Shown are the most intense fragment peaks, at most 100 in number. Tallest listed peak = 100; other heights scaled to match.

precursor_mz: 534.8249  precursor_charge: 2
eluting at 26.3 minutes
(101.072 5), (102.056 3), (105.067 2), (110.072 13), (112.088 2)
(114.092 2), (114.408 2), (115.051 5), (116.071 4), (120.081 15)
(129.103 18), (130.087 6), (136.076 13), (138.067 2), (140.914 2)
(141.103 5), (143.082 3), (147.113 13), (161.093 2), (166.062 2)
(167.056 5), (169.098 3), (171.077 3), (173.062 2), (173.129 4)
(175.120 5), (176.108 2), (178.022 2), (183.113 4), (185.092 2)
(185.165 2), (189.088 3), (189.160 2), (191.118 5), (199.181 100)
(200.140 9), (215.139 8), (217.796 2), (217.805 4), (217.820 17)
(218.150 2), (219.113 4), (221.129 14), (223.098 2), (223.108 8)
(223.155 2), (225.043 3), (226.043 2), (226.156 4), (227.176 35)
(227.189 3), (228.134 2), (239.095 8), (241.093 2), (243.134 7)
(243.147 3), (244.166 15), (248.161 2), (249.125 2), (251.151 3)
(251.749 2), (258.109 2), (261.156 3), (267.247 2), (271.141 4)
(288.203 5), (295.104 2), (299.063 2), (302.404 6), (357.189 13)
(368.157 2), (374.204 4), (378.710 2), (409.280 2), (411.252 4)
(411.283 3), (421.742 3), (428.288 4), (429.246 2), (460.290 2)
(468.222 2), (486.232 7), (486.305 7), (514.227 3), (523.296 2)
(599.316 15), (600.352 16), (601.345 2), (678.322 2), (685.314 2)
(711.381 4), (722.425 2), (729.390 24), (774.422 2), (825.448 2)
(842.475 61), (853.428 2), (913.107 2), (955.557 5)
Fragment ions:
y1 +K: 147.113
y2 +P: 244.166
y3 +K(+114.04): 486.305
y4 +N: 600.352
y5 +E: 729.390
y6 +I: 842.475
y6 2+: 421.742
y7 +I: 955.557
b2 +II: 227.176
y1-H2O: 129.103
y1-NH3: 130.087
y2-H2O: 226.156
y5-H2O: 711.381
y6-NH3: 825.448
a2: 199.181
int IE-CO: 215.139
int IE: 243.134
int NK(+114.04): 357.189
int ENK(+114.04)-H2O: 468.222
int ENK(+114.04): 486.232
int IENK(+114.04): 599.316
immonium E: 102.056
Proposed sequence: IIIENK(+114.04)PK
Confidence: almost certain
Next best: -
Monoisotopic mass: 1067.6339 Da
Explained intensity: 56%
Protein match: DNA topoisomerase 2-alpha (TOP2A, P11388)
Taxon: Homo sapiens
Precursor neutral mass: 1067.635 Da
Stretches of unproven order: none

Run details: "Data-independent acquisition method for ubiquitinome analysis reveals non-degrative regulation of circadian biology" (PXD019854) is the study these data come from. The sample comes from Homo sapiens. Sample details: strain: U2OS; material: cells; treatment: MG132 (proteasome inhibitor); dose: 10 µM; time: 4 h; medium: DMEM with 10% fetal bovine serum; extract: diGly (K-ε-GG) antibody enrichment; fraction: pool P1. Enzyme used for proteolysis: trypsin. The instrument was Q Exactive, and the fragmentation method was HCD.